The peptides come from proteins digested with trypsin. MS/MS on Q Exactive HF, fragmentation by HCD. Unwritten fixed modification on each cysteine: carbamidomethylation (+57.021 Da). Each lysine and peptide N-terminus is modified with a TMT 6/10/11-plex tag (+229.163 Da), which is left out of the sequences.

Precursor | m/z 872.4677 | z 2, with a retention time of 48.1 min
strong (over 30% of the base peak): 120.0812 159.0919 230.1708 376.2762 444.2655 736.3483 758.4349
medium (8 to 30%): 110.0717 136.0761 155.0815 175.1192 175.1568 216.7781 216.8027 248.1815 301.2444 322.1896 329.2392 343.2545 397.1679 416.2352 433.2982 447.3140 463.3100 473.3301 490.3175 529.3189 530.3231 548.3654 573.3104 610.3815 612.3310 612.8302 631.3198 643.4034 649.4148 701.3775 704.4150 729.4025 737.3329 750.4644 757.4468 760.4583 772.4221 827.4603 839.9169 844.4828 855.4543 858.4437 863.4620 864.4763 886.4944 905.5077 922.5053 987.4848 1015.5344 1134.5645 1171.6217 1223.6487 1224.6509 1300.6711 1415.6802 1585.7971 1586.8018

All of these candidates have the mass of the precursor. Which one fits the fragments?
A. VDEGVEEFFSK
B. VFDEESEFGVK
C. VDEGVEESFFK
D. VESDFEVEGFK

A fits best.

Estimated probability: 0.99
Fragment ions: y1 (376.2762) | y2 (463.3100) | y3 (610.3815) | y4 (757.4468) | y5 (886.4944) | y6 (1015.5344) | y8 (1171.6217) | y9 (1300.6711) | y10 (1415.6802) | b1 (329.2392) | b2 (444.2655) | b3 (573.3104) | b5 (729.4025) | b6 (858.4437) | b7 (987.4848) | b8 (1134.5645) | b4-H2O (612.3310) | a1 (301.2444) | precursor-H2O++ (863.4620) | immonium F (120.0812) | whole tag (230.1708)